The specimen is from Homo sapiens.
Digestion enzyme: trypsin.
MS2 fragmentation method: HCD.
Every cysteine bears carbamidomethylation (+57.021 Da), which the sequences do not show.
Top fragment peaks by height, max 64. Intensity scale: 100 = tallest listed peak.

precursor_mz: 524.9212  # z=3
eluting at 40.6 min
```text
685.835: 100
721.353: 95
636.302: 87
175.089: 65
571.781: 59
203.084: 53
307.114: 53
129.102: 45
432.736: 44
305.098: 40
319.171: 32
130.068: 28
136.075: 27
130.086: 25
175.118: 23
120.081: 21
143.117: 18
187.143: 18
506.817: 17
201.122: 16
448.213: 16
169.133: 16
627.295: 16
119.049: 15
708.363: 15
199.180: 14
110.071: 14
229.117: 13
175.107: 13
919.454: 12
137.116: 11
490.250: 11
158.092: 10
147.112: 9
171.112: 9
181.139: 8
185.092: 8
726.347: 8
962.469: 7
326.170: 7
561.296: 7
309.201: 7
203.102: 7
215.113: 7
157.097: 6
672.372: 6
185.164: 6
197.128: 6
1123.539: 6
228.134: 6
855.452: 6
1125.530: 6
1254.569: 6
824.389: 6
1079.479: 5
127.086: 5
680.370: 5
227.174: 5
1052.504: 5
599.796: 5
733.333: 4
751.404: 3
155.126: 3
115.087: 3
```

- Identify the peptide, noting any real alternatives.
  MAVEYDRFIESGR - 99%

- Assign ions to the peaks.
  m/z 120.081: imm. F
m/z 136.075: imm. Y
m/z 143.117: int. AV-CO
m/z 158.092: y1-NH3+
m/z 171.112: int. AV
m/z 175.089: a2+
m/z 175.118: y1+
m/z 201.122: int. VE-CO
m/z 203.084: b2+
m/z 215.113: y2-NH3+
m/z 229.117: int. VE
m/z 319.171: y3+
m/z 432.736: y7++
m/z 448.213: y4+
m/z 490.250: y8++
m/z 561.296: y5+
m/z 571.781: y9++
m/z 627.295: y10-H2O++
m/z 636.302: y10++
m/z 685.835: y11++
m/z 708.363: y6+
m/z 721.353: y12++
m/z 962.469: y8-NH3+
m/z 1125.530: b9+
m/z 1254.569: b10+

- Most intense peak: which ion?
  m/z 685.835 is due to y11++, that is, the last 11 residues (VEYDRFIESGR), charge 2+.

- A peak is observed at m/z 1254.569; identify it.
  At m/z 1254.569 the ion is b10+, which denotes the first 10 residues (MAVEYDRFIE), charge 1+.

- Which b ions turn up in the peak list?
  b2, b9 and b10.